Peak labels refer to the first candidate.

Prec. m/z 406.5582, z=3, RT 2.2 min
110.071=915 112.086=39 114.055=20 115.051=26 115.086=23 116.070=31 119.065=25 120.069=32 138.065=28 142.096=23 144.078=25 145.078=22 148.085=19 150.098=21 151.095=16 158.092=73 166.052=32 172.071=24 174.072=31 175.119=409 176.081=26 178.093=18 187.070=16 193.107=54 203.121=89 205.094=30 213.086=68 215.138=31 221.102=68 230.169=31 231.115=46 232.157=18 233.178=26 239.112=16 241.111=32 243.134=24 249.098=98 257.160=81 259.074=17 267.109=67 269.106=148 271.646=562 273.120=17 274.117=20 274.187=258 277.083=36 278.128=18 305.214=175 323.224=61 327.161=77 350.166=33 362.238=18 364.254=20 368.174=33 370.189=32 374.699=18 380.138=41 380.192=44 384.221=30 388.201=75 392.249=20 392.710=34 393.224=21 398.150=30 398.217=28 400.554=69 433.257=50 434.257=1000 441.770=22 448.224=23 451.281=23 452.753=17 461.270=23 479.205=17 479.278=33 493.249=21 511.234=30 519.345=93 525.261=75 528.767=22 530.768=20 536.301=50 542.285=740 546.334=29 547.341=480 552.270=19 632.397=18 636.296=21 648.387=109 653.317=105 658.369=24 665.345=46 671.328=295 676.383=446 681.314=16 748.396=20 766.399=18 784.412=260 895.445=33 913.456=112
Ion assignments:
175.12	y1 +R
274.19	y2 +V
542.29	y4 +HM
271.65	y4++
671.33	y5 +E
784.41	y6 +L
392.71	y6++
434.26	b1 +[TMTpro]-E
547.34	b2 +L
676.38	b3 +E
158.09	y1-NH3
257.16	y2-NH3
388.20	y3-NH3
525.26	y4-NH3
653.32	y5-H2O
327.16	y5-H2O++
766.40	y6-H2O
658.37	b3-H2O
398.22	b4-H2O++
519.35	a2
648.39	a3
400.55	p-H2O+++
203.12	int MV-CO
215.14	int LE-CO
231.12	int MV
239.11	int EH-CO
241.11	int HM-CO
243.13	int LE
249.10	int EH-H2O
267.11	int EH
269.11	int HM
368.17	int HMV
380.14	int EHM-H2O
380.19	int LEH
398.15	int EHM
511.23	int LEHM
110.07	immonium H
112.09	immonium R-NH3
305.21	tag ion
Top hit: [TMTpro]-ELEHMVR
Posterior probability: 99%
Mods: a TMTpro tag on the N-terminus; Share of listed intensity explained: 80%; Bond coverage: 5 of 6; Residues whose order the peaks leave open: H4-M5

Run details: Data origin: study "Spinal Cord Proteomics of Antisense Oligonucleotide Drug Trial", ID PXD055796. Derived from Homo sapiens. The sample: run type: fraction series; material: spinal cord tissue; extract: high-pH reversed-phase peptide fraction; fraction: 55. The protease here was trypsin. The instrument was Orbitrap Astral, and the fragmentation method was HCD.